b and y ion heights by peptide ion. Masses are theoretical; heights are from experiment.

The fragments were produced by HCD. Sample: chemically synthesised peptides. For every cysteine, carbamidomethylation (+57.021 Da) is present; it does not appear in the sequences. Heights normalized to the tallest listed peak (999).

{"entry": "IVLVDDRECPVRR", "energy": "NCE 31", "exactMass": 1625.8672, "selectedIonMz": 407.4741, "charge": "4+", "mzs": [144.101,166.114,175.119,213.160,264.174,324.843,326.244,331.220,344.190,363.186,401.528,408.711,430.288,434.551,472.246,486.761,505.268,527.341,544.275,601.788,651.323,655.366,687.372,707.865,1100.541], "intensities": [9,2,101,131,12,31,1,1,52,191,59,8,5,99,999,39,354,10,49,65,91,4,2,31,2], "assignment": ["y3+++","y2++","y1","b2","y4++","y7+++","b3","y2","y5++","y8+++","y9+++","y6++","y3","y10+++","y11+++","y7++","y12+++","y4","y8++","y9++","y10++","b6","y5","y11++","b9"]}

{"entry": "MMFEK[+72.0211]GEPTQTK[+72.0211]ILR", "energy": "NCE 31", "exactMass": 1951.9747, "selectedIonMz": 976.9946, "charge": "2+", "mzs": [175.119,263.088,288.203,401.287,410.157,463.193,514.809,539.199,562.244,579.330,601.403,702.451,707.899,739.315,796.337,830.509,845.954,911.474,925.379,931.557,1028.610,1123.480,1157.652,1214.674,1251.538,1414.790,1543.833,1690.901,1778.870], "intensities": [145,323,90,66,139,42,42,88,3,3,63,82,9,39,21,49,7,1,19,32,999,4,138,623,5,170,67,35,3], "assignment": ["y1","b2","y2","y3","b3","b7++","y8++","b4","b9++","y9++","y4","y5","y11++","b5","b6","y6","y13++","y14++","b7","y7","y8","b9","y9","y10","b10","y11","y12","y13","b14"]}

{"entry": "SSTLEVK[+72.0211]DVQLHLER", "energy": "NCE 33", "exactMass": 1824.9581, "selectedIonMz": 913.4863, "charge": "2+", "mzs": [175.071,175.119,276.119,304.162,389.203,417.246,518.246,554.305,605.333,617.314,654.867,667.389,795.447,817.430,894.516,1009.543,1209.659,1308.727,1437.770,1550.854], "intensities": [25,348,212,102,90,208,166,313,56,62,35,238,270,42,415,620,999,598,531,83], "assignment": ["b2","y1","b3","y2","b4","y3","b5","y4","y9++","b6","y10++","y5","y6","b7","y7","y8","y9","y10","y11","y12"]}

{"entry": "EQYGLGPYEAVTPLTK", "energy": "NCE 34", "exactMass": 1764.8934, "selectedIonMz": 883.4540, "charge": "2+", "mzs": [147.113,248.160,258.108,361.245,421.172,458.297,478.193,559.345,648.299,658.413,729.451,858.493,1021.556,1118.609,1175.631,1288.715,1345.736,1508.800], "intensities": [121,244,424,66,39,999,72,418,66,120,237,167,84,482,813,107,208,167], "assignment": ["y1","y2","b2","y3","b3","y4","b4","y5","b6","y6","y7","y8","y9","y10","y11","y12","y13","y14"]}

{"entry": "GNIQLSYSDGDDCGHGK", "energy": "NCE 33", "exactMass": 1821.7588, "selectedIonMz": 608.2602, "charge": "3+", "mzs": [147.113,172.072,204.134,285.156,341.193,398.215,413.214,423.164,480.677,524.193,558.245,605.725,649.241,673.272,705.783,788.299,845.321,960.348,1047.380,1210.443,1297.475,1410.559], "intensities": [261,944,257,364,132,138,64,95,141,334,354,257,260,252,142,106,621,491,999,280,424,82], "assignment": ["y1","b2","y2","b3","y3","y4","b4","y8++","y9++","y10++","y5","y11++","y12++","y6","y13++","y7","y8","y9","y10","y11","y12","y13"]}